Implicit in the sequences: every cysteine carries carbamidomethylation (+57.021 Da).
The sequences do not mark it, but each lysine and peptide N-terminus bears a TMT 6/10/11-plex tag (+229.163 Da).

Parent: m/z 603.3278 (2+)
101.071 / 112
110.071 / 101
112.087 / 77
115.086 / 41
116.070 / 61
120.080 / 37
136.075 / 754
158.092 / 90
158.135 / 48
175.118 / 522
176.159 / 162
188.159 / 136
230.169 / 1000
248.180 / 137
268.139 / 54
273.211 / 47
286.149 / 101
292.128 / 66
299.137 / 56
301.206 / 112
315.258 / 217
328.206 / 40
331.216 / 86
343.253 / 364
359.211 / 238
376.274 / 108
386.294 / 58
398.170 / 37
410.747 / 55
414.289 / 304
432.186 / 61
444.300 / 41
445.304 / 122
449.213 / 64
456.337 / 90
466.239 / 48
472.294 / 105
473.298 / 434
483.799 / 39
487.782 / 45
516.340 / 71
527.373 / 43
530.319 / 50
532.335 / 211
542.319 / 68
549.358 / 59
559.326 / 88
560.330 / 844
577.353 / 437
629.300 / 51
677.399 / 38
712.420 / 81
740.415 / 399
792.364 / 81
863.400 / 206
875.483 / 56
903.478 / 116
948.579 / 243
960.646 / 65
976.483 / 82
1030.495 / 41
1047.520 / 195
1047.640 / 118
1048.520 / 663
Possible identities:
1. LAYYYQR (very high, 99%)
Mods: only the fixed ones | Molecular formula: C55[13C]4H85N12[15N]O14 | Monoisotopic mass: 1204.6443 Da | Mass error: -2.7 ppm | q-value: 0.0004 | From protein: Signal recognition particle 54 kDa protein (NEMVEDRAFT_v1g238119, A7RGP5) | Residues: 121-127
Interpreted peaks:
mz,ion
175.118,y1
466.239,y3
629.300,y4
792.364,y5
863.400,y6
343.253,b1
414.289,b2
577.353,b3
740.415,b4
903.478,b5
158.092,y1-NH3
286.149,y2-NH3
449.213,y3-NH3
315.258,a1
386.294,a2
549.358,a3
712.420,a4
875.483,a5
398.170,internal AYY
101.071,immonium Q
112.087,immonium R-NH3
136.075,immonium Y
230.169,cleaved tag

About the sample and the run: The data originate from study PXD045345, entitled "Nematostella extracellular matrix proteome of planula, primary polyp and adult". Sample origin: Nematostella vectensis. Sample conditions: material: decellularized mesoglea (extracellular matrix). The protease here was trypsin. Spectra from Q Exactive.